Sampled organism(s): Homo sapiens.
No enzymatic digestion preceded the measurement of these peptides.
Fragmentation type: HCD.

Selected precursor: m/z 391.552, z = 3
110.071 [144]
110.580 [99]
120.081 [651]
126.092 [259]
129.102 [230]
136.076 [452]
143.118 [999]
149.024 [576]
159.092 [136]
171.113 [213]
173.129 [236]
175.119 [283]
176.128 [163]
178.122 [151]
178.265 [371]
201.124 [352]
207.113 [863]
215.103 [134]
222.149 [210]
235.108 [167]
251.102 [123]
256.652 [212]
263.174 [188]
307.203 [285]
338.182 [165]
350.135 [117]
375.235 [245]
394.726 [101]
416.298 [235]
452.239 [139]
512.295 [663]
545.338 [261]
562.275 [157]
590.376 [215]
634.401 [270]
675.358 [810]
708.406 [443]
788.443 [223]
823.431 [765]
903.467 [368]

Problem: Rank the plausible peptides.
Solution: AVVDIYHSRL (confidence 99%)

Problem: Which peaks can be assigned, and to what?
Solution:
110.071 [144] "imm(H)"
110.580 [99] "none"
120.081 [651] "none"
126.092 [259] "none"
129.102 [230] "none"
136.076 [452] "imm(Y)"
143.118 [999] "a2"
149.024 [576] "none"
159.092 [136] "none"
171.113 [213] "b2"
173.129 [236] "none"
175.119 [283] "none"
176.128 [163] "none"
178.122 [151] "none"
178.265 [371] "none"
201.124 [352] "none"
207.113 [863] "none"
215.103 [134] "none"
222.149 [210] "none"
235.108 [167] "none"
251.102 [123] "none"
256.652 [212] "y4++"
263.174 [188] "none"
307.203 [285] "none"
338.182 [165] "y5++"
350.135 [117] "none"
375.235 [245] "y3"
394.726 [101] "y6++"
416.298 [235] "none"
452.239 [139] "y7++"
512.295 [663] "y4"
545.338 [261] "none"
562.275 [157] "none"
590.376 [215] "none"
634.401 [270] "none"
675.358 [810] "y5"
708.406 [443] "none"
788.443 [223] "y6"
823.431 [765] "none"
903.467 [368] "y7"